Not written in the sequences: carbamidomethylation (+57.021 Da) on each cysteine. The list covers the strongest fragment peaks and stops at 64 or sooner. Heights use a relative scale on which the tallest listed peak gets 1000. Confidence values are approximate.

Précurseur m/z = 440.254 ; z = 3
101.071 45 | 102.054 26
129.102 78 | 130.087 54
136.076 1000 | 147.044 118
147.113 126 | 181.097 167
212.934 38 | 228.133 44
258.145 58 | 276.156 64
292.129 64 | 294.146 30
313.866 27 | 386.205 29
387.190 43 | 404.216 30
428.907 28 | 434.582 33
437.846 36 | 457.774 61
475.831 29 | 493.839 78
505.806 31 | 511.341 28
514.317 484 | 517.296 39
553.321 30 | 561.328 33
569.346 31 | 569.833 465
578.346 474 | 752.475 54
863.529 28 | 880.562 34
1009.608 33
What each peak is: y1 (147.113) | y2 (276.156) | y3 (404.216) | y4 (517.296) | y7++ (457.774) | y8++ (514.317) | y9++ (578.346) | b2 (292.129) | y1-H2O (129.102) | y1-NH3 (130.087) | y2-H2O (258.145) | y3-H2O (386.205) | y3-NH3 (387.190) | y8-H2O (1009.608) | y8-NH3++ (505.806) | y9-H2O++ (569.346) | y9-NH3++ (569.833) | precursor-NH3+++ (434.582) | immonium Q (101.071) | immonium E (102.054) | immonium Y (136.076)
Suggested sequence: YQIRIQIQEK
Est. probability: 99%
Elemental formula: C59H99N17O17
Calculated monoisotopic mass: 1317.7405 Da
Taxon: Homo sapiens

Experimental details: Species of origin: Homo sapiens. Enzyme: trypsin. The peptide ions were fragmented by HCD.